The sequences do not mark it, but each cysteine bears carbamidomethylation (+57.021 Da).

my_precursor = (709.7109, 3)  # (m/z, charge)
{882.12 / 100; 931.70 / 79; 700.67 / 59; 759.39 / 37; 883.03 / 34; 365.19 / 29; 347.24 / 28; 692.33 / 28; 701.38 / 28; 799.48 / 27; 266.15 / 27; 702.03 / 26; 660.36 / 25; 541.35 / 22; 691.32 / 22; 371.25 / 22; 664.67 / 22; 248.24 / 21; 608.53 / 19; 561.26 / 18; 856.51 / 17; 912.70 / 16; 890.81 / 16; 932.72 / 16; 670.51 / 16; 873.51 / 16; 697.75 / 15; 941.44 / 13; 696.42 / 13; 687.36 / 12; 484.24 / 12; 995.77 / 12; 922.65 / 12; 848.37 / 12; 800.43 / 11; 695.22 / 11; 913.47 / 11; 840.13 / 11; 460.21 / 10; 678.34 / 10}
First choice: HKVPGTIN(deam)TEHLEEGLPVR
How sure: very likely, 90%
Theoretical neutral mass: 2126.1120 Da
Mass error: -0.5 ppm
Explained intensity: 50%
Backbone bonds with an ion: 11 of 18
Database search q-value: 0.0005
Observed mass: 2126.111 Da
Order not shown by the fragments: P4-I7, T9-H11, P17-R19
Assignments: y3 at 371.25, y4 at 484.24, y5 at 541.35, y6 at 670.51, y7 at 799.48, y12²⁺ at 697.75, y16²⁺ at 882.12, y17²⁺ at 931.70, y18²⁺ at 995.77, b2 at 266.15, b3 at 365.19, b8 at 848.37, b11²⁺ at 608.53, y17-H2O²⁺ at 922.65, b2-H2O at 248.24, b3-H2O at 347.24, y7 isotope at 800.43

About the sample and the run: The sample derives from Cutibacterium granulosum DSM 20700. Protease for the digest: trypsin. Spectra were acquired by CID fragmentation; the instrument was Orbitrap Fusion Lumos. Fragment m/z values are accurate only to about 0.5.